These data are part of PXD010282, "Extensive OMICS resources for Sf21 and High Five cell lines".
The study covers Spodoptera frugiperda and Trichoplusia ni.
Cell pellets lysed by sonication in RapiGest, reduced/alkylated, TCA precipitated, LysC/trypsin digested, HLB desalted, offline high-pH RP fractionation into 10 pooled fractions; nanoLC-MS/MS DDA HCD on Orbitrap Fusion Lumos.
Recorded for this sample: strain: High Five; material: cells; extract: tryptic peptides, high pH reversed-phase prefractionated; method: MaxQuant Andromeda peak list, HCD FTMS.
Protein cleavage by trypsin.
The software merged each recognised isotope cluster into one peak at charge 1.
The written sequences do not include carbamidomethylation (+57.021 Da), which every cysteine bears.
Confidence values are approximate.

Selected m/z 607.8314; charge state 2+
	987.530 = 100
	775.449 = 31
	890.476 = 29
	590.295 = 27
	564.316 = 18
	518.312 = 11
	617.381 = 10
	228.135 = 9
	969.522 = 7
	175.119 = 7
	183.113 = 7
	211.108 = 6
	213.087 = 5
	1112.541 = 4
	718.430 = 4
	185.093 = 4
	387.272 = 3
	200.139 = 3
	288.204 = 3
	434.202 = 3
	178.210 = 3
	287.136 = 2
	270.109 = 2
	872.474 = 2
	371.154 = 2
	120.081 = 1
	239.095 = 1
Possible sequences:
1) LNPDGTVMVIR | 0.99
Molecular formula: C52H91N15O16S
Calculated monoisotopic mass: 1213.6489 Da
Precursor mass error: -0.5 ppm
Explained intensity: 78%
Backbone bonds with an ion: 9 of 10
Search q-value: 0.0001
Residues the ladder does not order: L1-N2
Annotated peaks:
mz,ion
987.530,y9
775.449,y7
890.476,y8
518.312,y4
617.381,y5
228.135,b2
969.522,y9-H2O
175.119,y1
211.108,b2-NH3
213.087,internal-PD
718.430,y6
185.093,internal-PD-CO
387.272,y3
200.139,a2
288.204,y2
270.109,internal-PDG
872.474,y8-H2O
371.154,internal-PDGT